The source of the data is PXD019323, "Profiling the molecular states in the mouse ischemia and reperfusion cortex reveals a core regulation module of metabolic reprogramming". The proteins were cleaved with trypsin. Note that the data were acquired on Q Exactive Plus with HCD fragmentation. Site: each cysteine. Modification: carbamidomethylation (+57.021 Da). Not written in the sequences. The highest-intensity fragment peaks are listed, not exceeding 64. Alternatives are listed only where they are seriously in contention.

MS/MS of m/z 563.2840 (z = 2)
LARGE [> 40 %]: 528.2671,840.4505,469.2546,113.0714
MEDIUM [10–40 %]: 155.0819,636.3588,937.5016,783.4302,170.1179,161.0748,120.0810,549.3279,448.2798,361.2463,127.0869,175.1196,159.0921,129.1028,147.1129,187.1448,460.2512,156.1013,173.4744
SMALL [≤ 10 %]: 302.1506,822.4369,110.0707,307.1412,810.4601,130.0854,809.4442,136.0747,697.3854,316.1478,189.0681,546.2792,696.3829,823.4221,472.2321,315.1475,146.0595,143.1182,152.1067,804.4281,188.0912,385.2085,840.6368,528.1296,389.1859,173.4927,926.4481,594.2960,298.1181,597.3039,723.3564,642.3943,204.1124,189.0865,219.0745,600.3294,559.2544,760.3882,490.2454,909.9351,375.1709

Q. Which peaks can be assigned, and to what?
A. 147.1129 is y1; 361.2463 is y2; 448.2798 is y3; 549.3279 is y4; 636.3588 is y5; 783.4302 is y6; 840.4505 is y7; 937.5016 is y8; 469.2546 is y8++; 189.0681 is b2; 129.1028 is y1-H2O; 130.0854 is y1-NH3; 822.4369 is y7-H2O; 823.4221 is y7-NH3; 460.2512 is y8-H2O++; 161.0748 is a2; 127.0869 is int(PG-CO); 155.0819 is int(PG); 189.0865 is int(ST); 302.1506 is int(PGF); 389.1859 is int(PGFS); 120.0810 is Imm-F

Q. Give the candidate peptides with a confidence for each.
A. GMPGFSTSK[hydroxyisobutyryl]K
Confidence in the match: high, 90%
Not ruled out: n/a